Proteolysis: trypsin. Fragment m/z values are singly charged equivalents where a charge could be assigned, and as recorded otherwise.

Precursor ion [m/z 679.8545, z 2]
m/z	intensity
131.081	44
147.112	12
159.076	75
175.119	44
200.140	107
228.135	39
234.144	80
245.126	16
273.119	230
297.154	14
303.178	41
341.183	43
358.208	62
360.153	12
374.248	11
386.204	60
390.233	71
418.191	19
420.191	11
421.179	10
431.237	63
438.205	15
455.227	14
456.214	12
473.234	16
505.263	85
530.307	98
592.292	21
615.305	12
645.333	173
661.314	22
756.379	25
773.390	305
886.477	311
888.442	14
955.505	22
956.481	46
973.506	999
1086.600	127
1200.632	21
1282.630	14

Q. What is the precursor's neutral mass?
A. Mass (neutral) 1357.694 Da, computed as (m/z − 1.00728) × 2.

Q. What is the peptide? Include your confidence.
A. SANISLQDVQQR [very strong]

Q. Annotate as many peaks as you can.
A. 175.119 y1, 303.178 y2, 431.237 y3, 530.307 y4, 645.333 y5, 773.390 y6, 886.477 y7, 973.506 y8, 1086.600 y9, 1200.632 y10, 159.076 b2, 273.119 b3, 386.204 b4, 473.234 b5, 955.505 y8-H2O, 956.481 y8-NH3, 455.227 b5-H2O, 456.214 b5-NH3, 131.081 a2, 245.126 a3, 358.208 a4, 200.140 int(NI-CO), 228.135 int(NI)

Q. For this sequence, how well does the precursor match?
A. Error -0.4 ppm vs. calculated m/z 679.8548.

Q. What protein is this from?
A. Myosin-11 (LOC118278200, A0A9R0ERF0, Spodoptera frugiperda), residues 258 to 269; the same sequence is also encoded elsewhere (other genes: 2).

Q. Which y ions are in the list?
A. y1, y2, y3, y4, y5, y6, y7, y8, y9 and y10.

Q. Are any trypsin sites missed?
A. Zero.